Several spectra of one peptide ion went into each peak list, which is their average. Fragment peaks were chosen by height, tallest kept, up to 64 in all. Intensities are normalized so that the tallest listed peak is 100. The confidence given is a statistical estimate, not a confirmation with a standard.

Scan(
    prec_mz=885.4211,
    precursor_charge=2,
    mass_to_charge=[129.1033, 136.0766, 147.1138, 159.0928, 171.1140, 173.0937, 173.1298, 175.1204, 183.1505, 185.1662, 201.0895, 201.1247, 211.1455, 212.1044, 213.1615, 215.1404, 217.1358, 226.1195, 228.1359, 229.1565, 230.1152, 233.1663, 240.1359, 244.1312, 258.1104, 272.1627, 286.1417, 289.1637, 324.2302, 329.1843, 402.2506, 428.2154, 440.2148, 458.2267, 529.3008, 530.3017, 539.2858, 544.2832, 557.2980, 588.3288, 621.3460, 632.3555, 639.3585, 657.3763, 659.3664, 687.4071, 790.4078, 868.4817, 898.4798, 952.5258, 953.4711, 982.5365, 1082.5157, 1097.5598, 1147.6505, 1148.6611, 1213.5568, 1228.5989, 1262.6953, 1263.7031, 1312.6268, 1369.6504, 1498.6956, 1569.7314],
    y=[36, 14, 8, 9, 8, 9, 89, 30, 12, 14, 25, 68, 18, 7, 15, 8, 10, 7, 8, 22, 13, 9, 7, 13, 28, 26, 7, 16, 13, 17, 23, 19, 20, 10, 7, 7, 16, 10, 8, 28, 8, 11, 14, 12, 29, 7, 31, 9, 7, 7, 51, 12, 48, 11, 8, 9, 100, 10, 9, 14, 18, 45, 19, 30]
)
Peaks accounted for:
175.1204  y1
289.1637  y2
402.2506  y3
588.3288  y4
659.3664  y5
790.4078  y6
953.4711  y7
1082.5157  y8
1213.5568  y9
1312.6268  y10
1369.6504  y11
1498.6956  y12
1569.7314  y13
201.1247  b2
272.1627  b3
458.2267  b5
557.2980  b6
440.2148  b5-H2O
539.2858  b6-H2O
173.1298  a2
529.3008  a6
171.1140  VA internal
173.0937  AE-CO internal
201.0895  AE internal
228.1359  LN internal
258.1104  AEG internal
286.1417  EGV internal
136.0766  Imm-Y
159.0928  Imm-W
Peptide: TVAEGVMEYMAWLNR
Match probability: 99%
Runners-up: none found
Calculated mass: 1768.8277 Da | Share of listed intensity explained: 66%

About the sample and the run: The sample analysed here came from Escherichia coli. Fragmentation type: HCD.